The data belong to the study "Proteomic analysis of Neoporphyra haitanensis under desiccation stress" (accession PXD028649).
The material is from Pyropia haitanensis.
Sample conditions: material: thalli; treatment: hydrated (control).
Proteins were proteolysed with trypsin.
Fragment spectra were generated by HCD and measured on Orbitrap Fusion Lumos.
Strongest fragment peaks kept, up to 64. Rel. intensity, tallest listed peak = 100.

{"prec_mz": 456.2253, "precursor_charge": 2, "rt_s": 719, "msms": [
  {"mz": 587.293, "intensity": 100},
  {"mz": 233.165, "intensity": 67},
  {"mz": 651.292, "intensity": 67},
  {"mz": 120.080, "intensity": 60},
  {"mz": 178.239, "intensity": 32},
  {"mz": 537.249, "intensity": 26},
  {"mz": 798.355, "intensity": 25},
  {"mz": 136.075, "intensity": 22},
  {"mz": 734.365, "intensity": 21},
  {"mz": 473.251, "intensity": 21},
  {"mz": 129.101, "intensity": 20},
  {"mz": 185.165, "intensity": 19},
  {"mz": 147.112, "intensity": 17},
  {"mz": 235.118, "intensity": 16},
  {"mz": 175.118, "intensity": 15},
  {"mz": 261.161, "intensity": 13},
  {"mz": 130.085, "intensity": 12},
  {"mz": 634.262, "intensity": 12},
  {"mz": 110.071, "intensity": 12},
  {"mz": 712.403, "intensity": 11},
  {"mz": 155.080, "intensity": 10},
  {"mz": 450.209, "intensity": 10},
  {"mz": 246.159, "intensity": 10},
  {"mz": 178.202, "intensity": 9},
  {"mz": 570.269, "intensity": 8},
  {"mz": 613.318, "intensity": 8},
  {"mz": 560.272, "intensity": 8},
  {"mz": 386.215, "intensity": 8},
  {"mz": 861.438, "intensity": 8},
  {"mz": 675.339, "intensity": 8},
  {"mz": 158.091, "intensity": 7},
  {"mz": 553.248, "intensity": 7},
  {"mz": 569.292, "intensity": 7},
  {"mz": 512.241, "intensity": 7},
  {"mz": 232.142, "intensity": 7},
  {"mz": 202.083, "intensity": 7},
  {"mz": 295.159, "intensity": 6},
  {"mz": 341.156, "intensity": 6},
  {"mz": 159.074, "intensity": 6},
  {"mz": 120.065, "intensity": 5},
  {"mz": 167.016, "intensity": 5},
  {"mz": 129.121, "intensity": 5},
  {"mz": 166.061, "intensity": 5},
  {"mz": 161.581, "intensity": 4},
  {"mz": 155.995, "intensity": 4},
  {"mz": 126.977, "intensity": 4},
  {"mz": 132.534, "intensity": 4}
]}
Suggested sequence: LFNSAM[+15.9949]GR
Probability: 0.99
Next best: none
Modified residues: oxidation on M6
Chemical formula: C38H62N12O12S
Precursor mass error: +3.2 ppm
Protein: Uncharacterized protein (I4F81_003490, A0ACC3BT72)
Observed mass: 910.436 Da
Residues the ladder does not order: A5-M6
Fragment ions: 120.08 immonium F, 158.09 y1-NH3, 175.12 y1, 202.08 int(NS), 232.14 y2, 233.17 a2, 261.16 b2, 386.22 y4-CH4SO, 450.21 y4, 473.25 y5-CH4SO, 537.25 y5, 587.29 y6-CH4SO, 634.26 y6-NH3, 651.29 y6, 734.37 y7-CH4SO, 798.36 y7